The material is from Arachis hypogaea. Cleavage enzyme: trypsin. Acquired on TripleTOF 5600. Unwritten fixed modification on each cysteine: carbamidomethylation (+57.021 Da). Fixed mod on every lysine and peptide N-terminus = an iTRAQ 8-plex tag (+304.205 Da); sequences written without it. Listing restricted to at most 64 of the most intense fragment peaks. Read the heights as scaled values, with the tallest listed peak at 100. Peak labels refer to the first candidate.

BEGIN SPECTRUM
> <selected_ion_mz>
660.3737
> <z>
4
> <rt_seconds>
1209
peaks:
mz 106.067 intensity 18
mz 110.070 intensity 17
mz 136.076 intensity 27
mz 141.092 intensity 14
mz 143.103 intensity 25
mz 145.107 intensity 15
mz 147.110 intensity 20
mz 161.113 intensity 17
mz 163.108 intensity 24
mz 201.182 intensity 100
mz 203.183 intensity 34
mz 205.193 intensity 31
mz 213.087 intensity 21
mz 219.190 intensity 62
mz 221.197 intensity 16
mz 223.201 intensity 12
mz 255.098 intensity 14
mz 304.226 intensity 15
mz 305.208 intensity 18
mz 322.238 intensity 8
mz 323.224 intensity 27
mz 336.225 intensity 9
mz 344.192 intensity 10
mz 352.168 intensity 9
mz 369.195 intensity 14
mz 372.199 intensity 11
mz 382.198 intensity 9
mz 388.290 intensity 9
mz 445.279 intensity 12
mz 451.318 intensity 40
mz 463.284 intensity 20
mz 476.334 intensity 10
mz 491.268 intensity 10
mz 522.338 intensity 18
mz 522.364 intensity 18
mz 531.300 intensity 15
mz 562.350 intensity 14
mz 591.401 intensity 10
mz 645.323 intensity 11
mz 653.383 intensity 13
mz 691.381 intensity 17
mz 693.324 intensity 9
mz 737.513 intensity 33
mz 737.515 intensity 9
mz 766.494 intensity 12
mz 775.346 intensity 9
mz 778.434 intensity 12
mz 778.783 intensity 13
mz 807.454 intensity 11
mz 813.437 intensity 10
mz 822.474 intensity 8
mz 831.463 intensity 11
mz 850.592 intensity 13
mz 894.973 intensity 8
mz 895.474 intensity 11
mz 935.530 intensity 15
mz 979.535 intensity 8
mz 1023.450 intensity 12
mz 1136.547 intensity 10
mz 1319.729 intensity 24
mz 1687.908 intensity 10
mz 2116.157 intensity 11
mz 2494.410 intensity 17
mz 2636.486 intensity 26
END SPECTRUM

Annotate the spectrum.
Imm-Y = 136.076 | y1 = 451.318 | b3++ = 476.334 | y2 = 522.364 | y3 = 653.383 | b1 = 737.513 | y4 = 766.494 | b8-NH3++ = 822.474 | b2 = 850.592 | y12++ = 894.973 | y12++ 13C = 895.474 | y11 = 1687.908

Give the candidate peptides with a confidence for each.
1) KITFYQDRPDIMAK (confidence 99%)